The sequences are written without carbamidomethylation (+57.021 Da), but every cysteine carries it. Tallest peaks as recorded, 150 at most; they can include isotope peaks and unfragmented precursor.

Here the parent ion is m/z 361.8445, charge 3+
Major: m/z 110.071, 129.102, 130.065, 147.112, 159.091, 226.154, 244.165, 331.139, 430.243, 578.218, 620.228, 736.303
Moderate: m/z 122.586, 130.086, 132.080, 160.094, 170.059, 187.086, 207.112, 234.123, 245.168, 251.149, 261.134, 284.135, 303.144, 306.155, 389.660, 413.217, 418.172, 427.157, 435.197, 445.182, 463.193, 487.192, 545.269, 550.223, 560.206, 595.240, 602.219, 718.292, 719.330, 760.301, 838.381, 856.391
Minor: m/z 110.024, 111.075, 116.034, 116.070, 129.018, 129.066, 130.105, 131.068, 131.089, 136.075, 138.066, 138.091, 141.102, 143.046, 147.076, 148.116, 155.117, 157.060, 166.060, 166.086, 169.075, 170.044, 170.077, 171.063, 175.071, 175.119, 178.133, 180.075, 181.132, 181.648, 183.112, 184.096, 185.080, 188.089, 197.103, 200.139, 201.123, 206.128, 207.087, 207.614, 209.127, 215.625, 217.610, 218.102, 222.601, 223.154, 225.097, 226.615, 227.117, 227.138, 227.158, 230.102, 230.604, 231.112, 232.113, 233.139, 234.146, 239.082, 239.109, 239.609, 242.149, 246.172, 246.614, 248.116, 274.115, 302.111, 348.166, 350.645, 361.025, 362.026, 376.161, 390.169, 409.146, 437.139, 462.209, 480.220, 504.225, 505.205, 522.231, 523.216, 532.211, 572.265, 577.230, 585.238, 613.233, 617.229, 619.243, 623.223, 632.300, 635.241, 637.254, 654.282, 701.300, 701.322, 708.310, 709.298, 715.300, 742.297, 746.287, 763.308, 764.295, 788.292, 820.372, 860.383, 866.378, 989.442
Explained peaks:
110.071 Imm-H
111.075 Imm-H iso1
122.586 y2^2
129.102 y1-H2O
130.086 y1-NH3
130.105 y1-H2O iso1
131.089 y1-NH3 iso1
147.076 internal SS-CO
147.112 y1
148.116 y1 iso1
157.060 internal SS-H2O
159.091 Imm-W
160.094 Imm-W iso1
175.071 internal SS
197.103 internal HS-CO
200.139 a2
207.087 internal HS-H2O
207.112 y3-NH3^2
207.614 y3-NH3^2 iso1
215.625 y3^2
217.610 b4-H2O^2
218.102 b4-NH3^2
223.154 internal IH-CO
225.097 internal HS
226.154 y2-H2O
226.615 b4^2
227.138 y2-NH3
244.165 y2
245.168 y2 iso1
246.172 y2 iso2
251.149 internal IH
302.111 internal DW
348.166 b3-NH3
413.217 y3-NH3
427.157 internal HSSD
430.243 y3
435.197 b4-NH3
522.231 b5-NH3
545.269 y4
632.300 y5
637.254 b6-NH3
654.282 b6
701.322 y6-H2O
719.330 y6
838.381 y7-H2O
856.391 y7
Candidate peptides:
1) NIHSSDWPK 99%
Precursor error: -2.6 ppm
Protein match: RNA transcription, translation and transport factor protein (RTRAF, Q9Y224)
Protein positions: 50-58
Organism: Homo sapiens
Neutral mass: 1082.512 Da
Residues whose order the peaks leave open: N1-I2

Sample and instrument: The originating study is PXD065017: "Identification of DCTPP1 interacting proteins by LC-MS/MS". The biological material was derived from Homo sapiens. Sample details: strain: HTR-8/SVneo; material: cell lysate; treatment: anti-HA immunoprecipitation; extract: anti-HA immunoprecipitate, in-gel tryptic digest. The protease used was trypsin. What were the spectra measured on? Orbitrap Eclipse. Fragment m/z values are singly charged equivalents where a charge could be assigned, and as recorded otherwise.